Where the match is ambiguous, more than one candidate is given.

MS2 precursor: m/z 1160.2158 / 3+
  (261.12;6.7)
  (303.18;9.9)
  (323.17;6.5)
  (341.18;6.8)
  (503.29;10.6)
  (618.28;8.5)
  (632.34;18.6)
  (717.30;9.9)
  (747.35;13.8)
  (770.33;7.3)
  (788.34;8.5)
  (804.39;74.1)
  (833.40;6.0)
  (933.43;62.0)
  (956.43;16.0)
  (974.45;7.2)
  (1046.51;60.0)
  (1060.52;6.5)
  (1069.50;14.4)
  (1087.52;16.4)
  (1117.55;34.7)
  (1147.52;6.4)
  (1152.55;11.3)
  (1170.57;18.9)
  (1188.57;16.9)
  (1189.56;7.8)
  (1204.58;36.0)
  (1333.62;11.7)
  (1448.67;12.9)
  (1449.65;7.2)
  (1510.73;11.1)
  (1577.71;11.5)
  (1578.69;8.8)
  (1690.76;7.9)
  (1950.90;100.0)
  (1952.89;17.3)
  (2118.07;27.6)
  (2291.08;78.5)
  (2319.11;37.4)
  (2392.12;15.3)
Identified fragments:
mz,ion
303.18,y2 +QR
503.29,y4 +SI
632.34,y5 +E
747.35,y6 +D
804.39,y7 +G
933.43,y8 +E
1046.51,y9 +L
1117.55,y10 +A
1204.58,y11 +S
1333.62,y12 +E
1448.67,y13 +D
1577.71,y14 +E
1690.76,y15 +L
1950.90,y17 +PY
2291.08,y21
2392.12,y22 +T
717.30,b8
788.34,b9 +A
974.45,b11 +SV
1087.52,b12 +L
1188.57,b13 +T
770.33,b9-H2O
956.43,b11-H2O
1069.50,b12-H2O
1170.57,b13-H2O
1510.73,b17-H2O
261.12,int PY
341.18,int PGSV
618.28,int PYLED
Proposed sequence: SSEGADGLASVLTPGSVPYLEDESALEGDESIQR
Chance of being right: 99%
Mods: none
Elemental formula: C146H232N38O60
Monoisotopic mass: 3477.6271 Da
Precursor error: -0.4 ppm
Matched intensity: 83%
Cleavages seen: 19 of 33
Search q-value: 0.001

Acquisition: The sample material stems from Danio rerio. Sample conditions: material: regenerating mandible tissue. Protease used: trypsin. Instrument | Q Exactive HF. The peak lists were processed by MaxQuant, which moves fragments of known charge to their 1+ m/z.